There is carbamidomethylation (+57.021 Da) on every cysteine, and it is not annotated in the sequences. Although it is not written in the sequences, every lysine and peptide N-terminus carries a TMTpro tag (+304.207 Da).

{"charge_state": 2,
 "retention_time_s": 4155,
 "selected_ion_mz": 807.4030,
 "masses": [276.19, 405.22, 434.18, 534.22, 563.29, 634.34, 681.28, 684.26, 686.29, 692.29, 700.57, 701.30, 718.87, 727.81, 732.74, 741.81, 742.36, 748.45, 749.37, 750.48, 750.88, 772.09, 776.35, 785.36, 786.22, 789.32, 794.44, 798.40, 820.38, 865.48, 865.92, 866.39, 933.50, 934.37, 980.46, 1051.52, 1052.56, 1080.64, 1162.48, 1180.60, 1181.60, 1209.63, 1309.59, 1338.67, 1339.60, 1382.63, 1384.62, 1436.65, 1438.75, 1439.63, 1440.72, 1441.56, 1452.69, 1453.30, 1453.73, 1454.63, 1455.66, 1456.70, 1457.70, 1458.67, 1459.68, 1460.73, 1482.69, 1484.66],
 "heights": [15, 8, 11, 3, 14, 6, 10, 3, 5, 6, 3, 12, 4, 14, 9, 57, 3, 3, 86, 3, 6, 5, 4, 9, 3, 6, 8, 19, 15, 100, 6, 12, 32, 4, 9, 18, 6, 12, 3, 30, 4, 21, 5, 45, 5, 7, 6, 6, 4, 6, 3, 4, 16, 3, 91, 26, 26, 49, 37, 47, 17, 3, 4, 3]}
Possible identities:
1. EEADALFEETR - 99%
Mods: only the fixed ones
Elemental formula: C63[13C]7H109N15[15N]2O26
Calculated mass: 1612.7905 Da
Mass error: +0.6 ppm
Matched intensity: 48%
Bonds covered: 10 of 10
Peak annotations:
- y2 +TR, 276.19
- y3 +E, 405.22
- y4 +E, 534.22
- y5 +F, 681.28
- y6 +L, 794.44
- y7 +A, 865.48
- y8 +D, 980.46
- y9 +A, 1051.52
- y10 +E, 1180.60
- b1 +E, 434.18
- b2 +E, 563.29
- b3 +A, 634.34
- b4 +D, 749.37
- b5 +A, 820.38
- b6 +L, 933.50
- b7 +F, 1080.64
- b8 +E, 1209.63
- b9 +E, 1338.67
- b10 +T, 1439.63
- y6-H2O, 776.35
- y10-H2O, 1162.48
- parent-H2O++, 798.40
- b4 13C, 750.48
- b6 13C, 934.37
- b9 13C, 1339.60
- b10 13C, 1440.72

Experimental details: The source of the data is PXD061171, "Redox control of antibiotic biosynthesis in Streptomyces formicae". Sample organism: Streptomyces formicae. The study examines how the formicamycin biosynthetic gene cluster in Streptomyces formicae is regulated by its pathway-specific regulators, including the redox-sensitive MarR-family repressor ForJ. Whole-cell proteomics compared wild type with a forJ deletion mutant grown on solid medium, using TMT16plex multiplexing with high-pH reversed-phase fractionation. Enzyme used for proteolysis: trypsin. The peptide ions were fragmented by CID; the mass spectrometer was Orbitrap Eclipse. Fragments were measured at unit resolution, so match them within 0.5 m/z.